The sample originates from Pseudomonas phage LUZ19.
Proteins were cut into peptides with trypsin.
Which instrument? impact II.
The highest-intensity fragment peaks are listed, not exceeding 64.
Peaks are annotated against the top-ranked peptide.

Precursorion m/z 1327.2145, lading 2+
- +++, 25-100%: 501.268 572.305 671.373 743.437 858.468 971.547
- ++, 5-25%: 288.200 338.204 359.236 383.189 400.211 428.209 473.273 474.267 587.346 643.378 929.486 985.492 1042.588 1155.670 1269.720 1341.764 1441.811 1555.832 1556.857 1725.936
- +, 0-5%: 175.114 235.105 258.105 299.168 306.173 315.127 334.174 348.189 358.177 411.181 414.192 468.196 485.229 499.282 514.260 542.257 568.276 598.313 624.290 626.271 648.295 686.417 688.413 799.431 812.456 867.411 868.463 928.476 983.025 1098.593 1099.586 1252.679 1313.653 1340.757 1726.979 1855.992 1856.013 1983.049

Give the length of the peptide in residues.
It contains 25 residues.

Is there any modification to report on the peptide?
Yes. Present: cyclisation to pyroglutamate on the N-terminus.

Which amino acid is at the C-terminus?
Arginine, R.

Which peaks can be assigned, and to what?
b5 (572.305) | b4 (501.268) | b6 (671.373) | y8 (858.468) | y7 (743.437) | y9 (971.547) | y10 (1042.588) | b3 (338.204) | y4 (474.267) | y15 (1555.832) | y3 (359.236) | y12 (1269.720) | y5 (587.346) | a4 (473.273) | a6 (643.378) | y17 (1725.936) | int AVQE (428.209) | y11 (1155.670) | y14 (1441.811) | b9 (985.492) | y2 (288.200) | b8 (928.476) | int QEG (315.127) | int YAV (334.174) | y19 (1983.049) | int QE (258.105) | int AVQ (299.168) | b12 (1313.653) | b7 (799.431) | y13 (1340.757) | y6 (686.417) | int LYA (348.189) | int YA (235.105) | y12-NH3 (1252.679) | y19-H2O++ (983.025) | b10 (1098.593)

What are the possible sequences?
[Gln->pyro-Glu]-QLLYAVQEGINTANLALDGVLDAIR
Estimated confidence: 0.99

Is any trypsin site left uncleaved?
Missed sites: 0.

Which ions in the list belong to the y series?
y2, y3, y4, y5, y6, y7, y8, y9, y10, y11, y12, y13, y14, y15, y17 and y19.

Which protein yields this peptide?
Phage particle protein (gp38, A9J7C7), residues 96 to 120.

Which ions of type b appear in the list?
b3, b4, b5, b6, b7, b8, b9, b10 and b12.